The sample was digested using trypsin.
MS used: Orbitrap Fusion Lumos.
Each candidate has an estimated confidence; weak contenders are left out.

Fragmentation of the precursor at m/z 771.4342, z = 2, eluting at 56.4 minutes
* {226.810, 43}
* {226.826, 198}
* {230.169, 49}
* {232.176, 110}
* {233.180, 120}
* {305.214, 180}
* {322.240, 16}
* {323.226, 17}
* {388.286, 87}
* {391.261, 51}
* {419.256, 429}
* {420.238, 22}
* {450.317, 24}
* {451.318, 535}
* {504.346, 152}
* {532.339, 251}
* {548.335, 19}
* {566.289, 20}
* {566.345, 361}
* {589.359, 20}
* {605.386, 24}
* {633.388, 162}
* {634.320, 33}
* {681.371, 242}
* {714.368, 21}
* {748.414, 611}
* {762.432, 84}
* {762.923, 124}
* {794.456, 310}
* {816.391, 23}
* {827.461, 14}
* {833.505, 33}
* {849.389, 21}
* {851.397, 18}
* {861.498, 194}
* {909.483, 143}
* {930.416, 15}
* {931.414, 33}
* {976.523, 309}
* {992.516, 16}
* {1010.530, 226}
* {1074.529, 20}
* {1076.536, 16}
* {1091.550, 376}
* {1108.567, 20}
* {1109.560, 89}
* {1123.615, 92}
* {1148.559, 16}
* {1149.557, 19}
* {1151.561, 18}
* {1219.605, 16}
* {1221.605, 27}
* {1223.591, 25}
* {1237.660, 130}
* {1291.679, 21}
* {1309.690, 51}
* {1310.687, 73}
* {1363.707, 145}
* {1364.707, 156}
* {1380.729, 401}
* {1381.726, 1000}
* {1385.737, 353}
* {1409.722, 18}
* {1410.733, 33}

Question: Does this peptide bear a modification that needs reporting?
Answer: The answer is yes: a TMTpro tag on the N-terminus and a TMTpro tag on K8.

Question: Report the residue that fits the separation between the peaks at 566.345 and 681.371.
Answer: The interval measures 115.026 and matches aspartate (D), residue mass 115.027.

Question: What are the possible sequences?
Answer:
#1 (+304.21)-NITDIDDK(+304.21) (99%)

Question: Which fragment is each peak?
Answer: {"305.214": "tag ion", "391.261": "a1", "419.256": "b1", "451.318": "y1", "504.346": "a2", "532.339": "b2", "548.335": "y2-18", "566.345": "y2", "633.388": "b3", "681.371": "y3", "748.414": "b4", "762.432": "prec-18^2", "762.923": "prec-17^2", "794.456": "y4", "833.505": "a5", "861.498": "b5", "909.483": "y5", "976.523": "b6", "992.516": "y6-18", "1010.530": "y6", "1074.529": "b7-17", "1091.550": "b7", "1123.615": "y7"}

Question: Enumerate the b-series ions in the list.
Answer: b1, b2, b3, b4, b5, b6 and b7.

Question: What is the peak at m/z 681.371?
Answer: m/z 681.371 is assigned as y3, that is, the last 3 residues (DDK), charge 1+.

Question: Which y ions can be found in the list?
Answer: y1, y2, y3, y4, y5, y6 and y7.

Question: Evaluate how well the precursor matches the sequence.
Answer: Referenced to the computed m/z of 771.4370, the error is -3.6 ppm.